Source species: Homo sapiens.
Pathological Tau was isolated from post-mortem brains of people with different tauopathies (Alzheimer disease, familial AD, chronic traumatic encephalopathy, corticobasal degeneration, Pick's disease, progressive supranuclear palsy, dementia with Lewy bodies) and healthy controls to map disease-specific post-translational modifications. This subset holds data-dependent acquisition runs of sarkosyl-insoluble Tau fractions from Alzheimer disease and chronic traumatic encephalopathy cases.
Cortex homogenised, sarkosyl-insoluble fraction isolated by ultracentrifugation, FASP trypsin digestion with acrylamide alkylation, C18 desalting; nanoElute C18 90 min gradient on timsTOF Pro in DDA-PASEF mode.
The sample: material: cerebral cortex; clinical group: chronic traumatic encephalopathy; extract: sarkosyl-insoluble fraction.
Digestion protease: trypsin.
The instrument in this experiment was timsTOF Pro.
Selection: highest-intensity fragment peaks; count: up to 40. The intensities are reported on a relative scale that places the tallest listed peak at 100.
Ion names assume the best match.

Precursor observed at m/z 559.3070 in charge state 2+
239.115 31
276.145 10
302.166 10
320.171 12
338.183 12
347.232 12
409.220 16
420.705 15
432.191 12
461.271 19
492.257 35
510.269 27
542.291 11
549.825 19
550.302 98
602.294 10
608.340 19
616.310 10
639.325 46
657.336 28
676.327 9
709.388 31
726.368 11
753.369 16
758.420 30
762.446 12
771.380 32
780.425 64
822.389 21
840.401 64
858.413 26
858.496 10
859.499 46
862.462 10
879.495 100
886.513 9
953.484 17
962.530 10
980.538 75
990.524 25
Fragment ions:
239.12,b2
320.17,b3-H2O
338.18,b3
347.23,y3
409.22,b4
420.71,b8-H2O++
461.27,y4
492.26,b5-H2O
510.27,b5
550.30,prec-H2O++
608.34,y5
639.33,b6-H2O
657.34,b6
709.39,y6
753.37,b7-H2O
771.38,b7
780.43,y7
840.40,b8-H2O
858.41,b8
862.46,y8-NH3
879.50,y8
953.48,b9-H2O
962.53,y9-H2O
980.54,y9
Peptide candidates:
* HTVATFNSIK (0.99)
PTMs: none; Mass error: +6.0 ppm; Intensity explained: 76%; Cleavages seen: 8 of 9; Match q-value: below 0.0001; Taxon: Homo sapiens; Precursor neutral mass: 1116.599 Da; Specificity: one end was not made by the enzyme; Residues the ladder does not order: I9-K10